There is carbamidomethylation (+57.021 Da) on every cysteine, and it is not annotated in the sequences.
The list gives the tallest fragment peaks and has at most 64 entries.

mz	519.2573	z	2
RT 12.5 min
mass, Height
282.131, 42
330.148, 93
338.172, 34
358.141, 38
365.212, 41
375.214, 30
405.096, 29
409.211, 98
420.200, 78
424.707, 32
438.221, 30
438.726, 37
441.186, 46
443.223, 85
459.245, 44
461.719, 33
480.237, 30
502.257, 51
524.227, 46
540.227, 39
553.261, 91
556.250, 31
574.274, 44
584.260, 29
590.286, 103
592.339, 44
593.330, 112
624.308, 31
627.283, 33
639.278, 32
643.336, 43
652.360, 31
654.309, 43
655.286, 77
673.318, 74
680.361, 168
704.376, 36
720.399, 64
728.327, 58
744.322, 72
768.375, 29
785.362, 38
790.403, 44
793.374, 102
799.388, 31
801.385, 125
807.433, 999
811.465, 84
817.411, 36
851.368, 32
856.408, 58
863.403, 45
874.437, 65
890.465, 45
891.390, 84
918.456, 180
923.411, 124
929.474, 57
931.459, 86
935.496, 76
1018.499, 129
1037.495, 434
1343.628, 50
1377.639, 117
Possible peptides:
* YGHSIDAFK 90%
Theoretical neutral mass: 1036.4978 Da
Intensity explained: 27%
Bonds covered: 8 of 8
Measured neutral mass: 1036.500 Da
Residues whose order the peaks leave open: none
Fragment assignments: a(3) at 330.148, b(3) at 358.141, y(3) at 365.212, y(7)^2+ at 409.211, y(4) at 480.237, y(5) at 593.330, b(6)-18 at 655.286, y(6) at 680.361, b(7) at 744.322, y(7)-18 at 799.388, y(7) at 817.411, y(8)-18 at 856.408, y(8) at 874.437, b(8) at 891.390, precursor at 1037.495

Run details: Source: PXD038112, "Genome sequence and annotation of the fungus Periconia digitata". Derived from Periconia digitata. Conditions of this sample: strain: Y3 (CNCM I-4278); material: mycelium. Protease: trypsin. Instrument of acquisition: timsTOF Pro.